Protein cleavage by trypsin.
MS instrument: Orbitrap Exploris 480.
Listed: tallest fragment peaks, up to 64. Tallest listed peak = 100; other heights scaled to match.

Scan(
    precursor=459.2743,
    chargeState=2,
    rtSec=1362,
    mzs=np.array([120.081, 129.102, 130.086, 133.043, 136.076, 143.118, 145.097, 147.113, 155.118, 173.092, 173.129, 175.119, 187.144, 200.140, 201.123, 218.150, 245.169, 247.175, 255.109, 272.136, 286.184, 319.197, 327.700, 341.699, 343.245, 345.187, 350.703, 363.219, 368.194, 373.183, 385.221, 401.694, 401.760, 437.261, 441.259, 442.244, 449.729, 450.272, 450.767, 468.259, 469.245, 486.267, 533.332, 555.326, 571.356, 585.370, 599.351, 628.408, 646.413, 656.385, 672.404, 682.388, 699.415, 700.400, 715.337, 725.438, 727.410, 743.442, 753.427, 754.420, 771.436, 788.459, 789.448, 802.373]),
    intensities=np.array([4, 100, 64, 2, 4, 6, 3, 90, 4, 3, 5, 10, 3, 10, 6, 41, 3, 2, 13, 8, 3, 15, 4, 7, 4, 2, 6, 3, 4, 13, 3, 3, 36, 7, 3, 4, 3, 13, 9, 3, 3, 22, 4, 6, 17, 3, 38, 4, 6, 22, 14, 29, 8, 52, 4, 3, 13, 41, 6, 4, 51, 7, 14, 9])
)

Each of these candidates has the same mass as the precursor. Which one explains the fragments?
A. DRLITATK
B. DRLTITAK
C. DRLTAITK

Best fit: B
Match counts for b and y ions: 9 for A, 13 for B and 8 for C.

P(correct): 99%
Explained peaks:
ion	m/z
y1	147.113
y2	218.150
y3	319.197
y5	533.332
y6	646.413
y7++	401.760
b2	272.136
b3	385.221
b4	486.267
b5	599.351
b6	700.400
b6++	350.703
b7	771.436
y1-H2O	129.102
y1-NH3	130.086
y2-H2O	200.140
y2-NH3	201.123
y6-H2O	628.408
b2-NH3	255.109
b3-NH3	368.194
b4-H2O	468.259
b4-NH3	469.245
b6-H2O	682.388
b6-H2O++	341.699
b7-H2O	753.427
a5	571.356
a6	672.404
a7	743.442
parent-H2O++	450.272
int(TA-CO)	145.097
int(TA)	173.092